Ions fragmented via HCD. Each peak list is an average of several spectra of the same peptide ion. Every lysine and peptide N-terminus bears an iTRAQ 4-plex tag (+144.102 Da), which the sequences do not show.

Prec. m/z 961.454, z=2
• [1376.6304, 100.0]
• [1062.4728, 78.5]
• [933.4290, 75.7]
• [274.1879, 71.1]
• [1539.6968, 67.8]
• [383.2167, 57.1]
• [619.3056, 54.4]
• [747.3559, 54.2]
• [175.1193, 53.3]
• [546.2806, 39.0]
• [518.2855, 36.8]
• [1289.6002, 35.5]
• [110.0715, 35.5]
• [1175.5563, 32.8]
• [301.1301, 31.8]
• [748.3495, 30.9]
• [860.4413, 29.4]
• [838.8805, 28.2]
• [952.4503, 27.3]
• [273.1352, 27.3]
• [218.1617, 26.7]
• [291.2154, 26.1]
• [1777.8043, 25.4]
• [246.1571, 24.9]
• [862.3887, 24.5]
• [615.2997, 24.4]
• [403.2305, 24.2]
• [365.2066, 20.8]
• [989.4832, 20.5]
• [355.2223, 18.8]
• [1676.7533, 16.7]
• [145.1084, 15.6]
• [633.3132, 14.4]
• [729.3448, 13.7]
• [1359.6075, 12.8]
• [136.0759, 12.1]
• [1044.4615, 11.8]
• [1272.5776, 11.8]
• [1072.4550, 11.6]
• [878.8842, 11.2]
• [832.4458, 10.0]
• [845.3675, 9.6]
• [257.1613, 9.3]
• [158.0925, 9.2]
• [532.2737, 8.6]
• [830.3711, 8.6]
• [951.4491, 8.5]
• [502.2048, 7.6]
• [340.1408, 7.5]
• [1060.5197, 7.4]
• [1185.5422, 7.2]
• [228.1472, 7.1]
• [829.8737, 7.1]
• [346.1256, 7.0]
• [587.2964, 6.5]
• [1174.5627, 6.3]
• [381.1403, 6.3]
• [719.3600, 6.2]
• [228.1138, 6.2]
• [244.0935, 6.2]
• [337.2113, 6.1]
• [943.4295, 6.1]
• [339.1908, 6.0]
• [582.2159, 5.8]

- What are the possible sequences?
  {"THYSNIEANESEEVR": "firm"}

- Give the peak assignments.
  110.0715 [immonium H] | 136.0759 [immonium Y] | 145.1084 [cleaved tag] | 158.0925 [y1-NH3+] | 175.1193 [y1+] | 218.1617 [a1+] | 244.0935 [int(NE)] | 246.1571 [b1+] | 257.1613 [y2-NH3+] | 273.1352 [int(HY-CO)] | 274.1879 [y2+] | 301.1301 [int(HY)] | 346.1256 [int(ESE)] | 355.2223 [a2+] | 365.2066 [b2-H2O+] | 383.2167 [b2+] | 403.2305 [y3+] | 502.2048 [int(HYSN)] | 518.2855 [a3+] | 532.2737 [y4+] | 546.2806 [b3+] | 615.2997 [b4-H2O+] | 619.3056 [y5+] | 633.3132 [b4+] | 719.3600 [a5+] | 729.3448 [b5-H2O+] | 747.3559 [b5+] | 748.3495 [y6+] | 829.8737 [y14-H2O++] | 830.3711 [y14-NH3++] | 832.4458 [a6+] | 838.8805 [y14++] | 845.3675 [y7-NH3+] | 860.4413 [b6+] | 862.3887 [y7+] | 933.4290 [y8+] | 952.4503 [prec-H2O++] | 989.4832 [b7+] | 1044.4615 [y9-H2O+] | 1060.5197 [b8+] | 1062.4728 [y9+] | 1174.5627 [b9+] | 1175.5563 [y10+] | 1272.5776 [y11-NH3+] | 1289.6002 [y11+] | 1359.6075 [y12-NH3+] | 1376.6304 [y12+] | 1539.6968 [y13+] | 1676.7533 [y14+]

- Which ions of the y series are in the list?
  y1, y2, y3, y4, y5, y6, y7, y8, y9, y10, y11, y12, y13 and y14.

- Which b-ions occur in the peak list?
  b1, b2, b3, b4, b5, b6, b7, b8 and b9.

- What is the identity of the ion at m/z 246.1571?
  m/z 246.1571 is b1+: the first residue (T), charge 1+.